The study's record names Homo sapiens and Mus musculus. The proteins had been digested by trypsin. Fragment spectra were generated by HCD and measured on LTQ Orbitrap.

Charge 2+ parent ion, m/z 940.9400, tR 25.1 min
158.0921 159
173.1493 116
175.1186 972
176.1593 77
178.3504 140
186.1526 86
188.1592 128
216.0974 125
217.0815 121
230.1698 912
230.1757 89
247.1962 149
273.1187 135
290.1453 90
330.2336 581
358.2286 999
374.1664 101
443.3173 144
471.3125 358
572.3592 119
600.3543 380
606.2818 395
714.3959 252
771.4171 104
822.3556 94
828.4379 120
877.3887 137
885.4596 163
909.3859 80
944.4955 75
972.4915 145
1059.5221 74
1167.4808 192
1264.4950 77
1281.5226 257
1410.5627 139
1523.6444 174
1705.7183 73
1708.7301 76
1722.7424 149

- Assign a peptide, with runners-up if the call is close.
  [TMT6plex]-QLENGGGSSSESQTDR (prob. 99%)

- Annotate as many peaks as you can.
  y1-17 = 158.0921 | y1 = 175.1186 | int. SQ = 216.0974 | int. SE = 217.0815 | tag ion = 230.1698 | y2-17 = 273.1187 | y2 = 290.1453 | a1 = 330.2336 | b1 = 358.2286 | y3-17 = 374.1664 | a2 = 443.3173 | b2 = 471.3125 | a3 = 572.3592 | b3 = 600.3543 | y5 = 606.2818 | b4 = 714.3959 | b5 = 771.4171 | y7 = 822.3556 | b6 = 828.4379 | b7 = 885.4596 | y8 = 909.3859 | a8 = 944.4955 | b8 = 972.4915 | b9 = 1059.5221 | y12 = 1167.4808 | y13-17 = 1264.4950 | y13 = 1281.5226 | y14 = 1410.5627 | y15 = 1523.6444

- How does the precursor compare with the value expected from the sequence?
  Calc. m/z 940.9428, error -3.0 ppm.